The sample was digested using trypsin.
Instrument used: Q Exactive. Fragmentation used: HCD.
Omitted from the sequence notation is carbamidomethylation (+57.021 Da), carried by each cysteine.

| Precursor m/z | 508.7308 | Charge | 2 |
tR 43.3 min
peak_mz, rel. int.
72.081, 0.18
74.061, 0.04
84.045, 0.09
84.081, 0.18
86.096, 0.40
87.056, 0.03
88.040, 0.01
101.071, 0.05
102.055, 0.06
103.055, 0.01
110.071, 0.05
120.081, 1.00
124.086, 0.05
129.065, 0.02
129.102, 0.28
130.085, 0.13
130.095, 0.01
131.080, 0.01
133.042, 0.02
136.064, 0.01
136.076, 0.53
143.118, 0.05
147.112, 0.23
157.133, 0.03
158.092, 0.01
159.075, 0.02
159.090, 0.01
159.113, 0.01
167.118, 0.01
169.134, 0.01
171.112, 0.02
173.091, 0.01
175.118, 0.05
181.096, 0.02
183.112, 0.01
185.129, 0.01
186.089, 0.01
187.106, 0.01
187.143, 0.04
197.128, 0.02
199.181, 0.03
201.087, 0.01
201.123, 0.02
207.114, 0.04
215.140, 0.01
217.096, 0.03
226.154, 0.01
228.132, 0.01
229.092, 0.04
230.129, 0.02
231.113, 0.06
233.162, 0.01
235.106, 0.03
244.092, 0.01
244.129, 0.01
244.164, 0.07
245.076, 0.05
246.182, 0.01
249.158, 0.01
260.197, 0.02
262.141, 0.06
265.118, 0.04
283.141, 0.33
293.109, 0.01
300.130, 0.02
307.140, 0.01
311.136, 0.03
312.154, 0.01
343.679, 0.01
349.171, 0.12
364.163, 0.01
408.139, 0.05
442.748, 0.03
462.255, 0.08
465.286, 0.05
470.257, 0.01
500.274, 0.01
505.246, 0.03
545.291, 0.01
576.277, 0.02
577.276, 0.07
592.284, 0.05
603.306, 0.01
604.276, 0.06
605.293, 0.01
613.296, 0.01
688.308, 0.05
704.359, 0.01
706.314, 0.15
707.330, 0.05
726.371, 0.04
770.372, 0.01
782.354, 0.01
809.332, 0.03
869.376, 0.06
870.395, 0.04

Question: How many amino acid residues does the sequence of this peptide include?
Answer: It has 8 residues.

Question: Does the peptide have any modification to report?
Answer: No modifications to list.

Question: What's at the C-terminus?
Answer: Lysine, symbol K.

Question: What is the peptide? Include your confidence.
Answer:
  FYEDISDK 99%

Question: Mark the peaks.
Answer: 120.08 [imm. F]; 136.08 [imm. Y]; 86.10 [imm. L/I]; 283.14 [a_2]; 129.10 [y_1-H2O]; 147.11 [y_1]; 84.08 [imm. K-NH3]; 706.31 [y_6]; 130.09 [y_1-NH3]; 349.17 [y_3]; 84.05 [imm. E-H2O]; 462.26 [y_4]; 577.28 [y_5]; 102.06 [imm. E]; 869.38 [y_7]; 262.14 [y_2]; 688.31 [y_6-H2O]; 408.14 [internal YED]; 245.08 [internal ED]; 265.12 [internal YE-CO]; 311.14 [b_2]; 201.12 [internal IS]; 88.04 [imm. D]; 293.11 [internal YE]; 183.11 [internal IS-H2O]; 244.13 [y_2-H2O]